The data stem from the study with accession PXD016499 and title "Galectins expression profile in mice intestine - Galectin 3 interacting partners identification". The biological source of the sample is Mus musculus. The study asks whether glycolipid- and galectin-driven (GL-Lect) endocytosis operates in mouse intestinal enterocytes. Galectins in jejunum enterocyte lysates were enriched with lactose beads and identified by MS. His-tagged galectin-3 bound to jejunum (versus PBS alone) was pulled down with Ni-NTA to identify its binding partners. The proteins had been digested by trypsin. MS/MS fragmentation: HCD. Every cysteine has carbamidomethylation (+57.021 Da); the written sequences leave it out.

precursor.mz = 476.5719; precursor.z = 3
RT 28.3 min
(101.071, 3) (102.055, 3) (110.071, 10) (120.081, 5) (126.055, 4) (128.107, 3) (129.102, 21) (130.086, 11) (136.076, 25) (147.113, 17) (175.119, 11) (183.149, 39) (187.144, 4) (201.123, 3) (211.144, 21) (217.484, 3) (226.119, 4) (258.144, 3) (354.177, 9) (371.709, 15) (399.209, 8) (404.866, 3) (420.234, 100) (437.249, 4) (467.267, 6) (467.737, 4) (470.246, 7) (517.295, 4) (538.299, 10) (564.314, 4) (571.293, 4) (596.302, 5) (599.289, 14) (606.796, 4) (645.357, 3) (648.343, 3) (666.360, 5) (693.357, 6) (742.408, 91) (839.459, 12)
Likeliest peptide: RANGAEYQTYVR, 0.99
Molecular formula: C61H94N20O20; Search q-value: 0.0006; Source protein: Sucrase-isomaltase, intestinal (Sis, F8VQM5); Residues: 425-436; Taxon: Mus musculus; Residues whose order the peaks leave open: R1-G4, Y10-V11
Peak identities:
101.07	immonium Q
102.06	immonium E
136.08	immonium Y
175.12	y1
399.21	b4
437.25	y3
470.25	b5
538.30	y4
571.29	a6
599.29	b6
648.34	y5-H2O
666.36	y5